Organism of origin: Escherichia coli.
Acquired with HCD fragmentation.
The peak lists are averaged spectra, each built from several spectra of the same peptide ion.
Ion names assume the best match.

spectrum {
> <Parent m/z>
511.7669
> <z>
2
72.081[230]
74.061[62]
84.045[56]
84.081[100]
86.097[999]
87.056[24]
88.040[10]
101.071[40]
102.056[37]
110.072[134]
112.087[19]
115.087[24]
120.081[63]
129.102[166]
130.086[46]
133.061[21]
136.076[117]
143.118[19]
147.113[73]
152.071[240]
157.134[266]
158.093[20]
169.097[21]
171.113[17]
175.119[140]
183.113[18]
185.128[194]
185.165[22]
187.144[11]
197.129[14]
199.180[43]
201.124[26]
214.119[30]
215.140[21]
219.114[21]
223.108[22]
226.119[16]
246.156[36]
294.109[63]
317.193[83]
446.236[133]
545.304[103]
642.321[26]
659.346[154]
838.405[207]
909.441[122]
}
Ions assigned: 72.081 = imm V; 84.045 = imm E-H2O; 86.097 = imm L/I; 87.056 = imm N; 102.056 = imm E; 112.087 = imm R-NH3; 136.076 = imm Y; 157.134 = a2; 158.093 = y1-NH3; 175.119 = y1; 185.128 = b2; 214.119 = int. NV; 246.156 = y2; 294.109 = int. Y[Oxidation]N; 317.193 = y3; 446.236 = y4; 545.304 = y5; 642.321 = y6-NH3; 659.346 = y6; 838.405 = y7; 909.441 = y8
Ranking:
1. IAY[Oxidation]NVEAAR - 0.99
PTMs: oxidation on Y3
Chemical formula: C44H71N13O15
Monoisotopic mass: 1021.5193 Da
Explained intensity: 71%
Cleavages seen: 8 of 8
Protein match: DNA-directed RNA polymerase subunit alpha (rpoA, P0A7Z4)
Organism: Escherichia coli
Residues the ladder does not order: none